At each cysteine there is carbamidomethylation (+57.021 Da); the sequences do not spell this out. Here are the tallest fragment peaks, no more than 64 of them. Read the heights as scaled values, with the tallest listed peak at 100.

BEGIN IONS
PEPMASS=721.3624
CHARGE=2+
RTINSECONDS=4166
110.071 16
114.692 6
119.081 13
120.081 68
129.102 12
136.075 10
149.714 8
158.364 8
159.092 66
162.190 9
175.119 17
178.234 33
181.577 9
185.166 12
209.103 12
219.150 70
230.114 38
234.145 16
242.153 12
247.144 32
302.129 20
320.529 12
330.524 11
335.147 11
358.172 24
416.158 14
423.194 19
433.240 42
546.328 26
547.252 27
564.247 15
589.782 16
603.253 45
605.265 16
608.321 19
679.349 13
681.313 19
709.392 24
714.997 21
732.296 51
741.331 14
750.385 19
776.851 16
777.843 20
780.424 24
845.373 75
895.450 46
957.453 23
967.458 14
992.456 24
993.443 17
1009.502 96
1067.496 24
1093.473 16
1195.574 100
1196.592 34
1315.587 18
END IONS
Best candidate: VFWNDAYLAQSK
How sure: almost certain
Could also be: none in contention
Modified residues: none | Molecular formula: C68H96N16O19 | Theoretical neutral mass: 1440.7038 Da | Bonds covered: 8 of 11
Fragment ions: 120.081 (immonium F), 129.102 (y1-H2O), 136.075 (immonium Y), 159.092 (immonium W), 219.150 (a2), 234.145 (y2), 247.144 (b2), 416.158 (internal-WND), 433.240 (y4), 546.328 (y5), 589.782 (y10-NH3²⁺), 709.392 (y6), 780.424 (y7), 895.450 (y8), 992.456 (b8-NH3), 1009.502 (y9), 1195.574 (y10)

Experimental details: Digestion: trypsin. Setup: Orbitrap Fusion Lumos, HCD.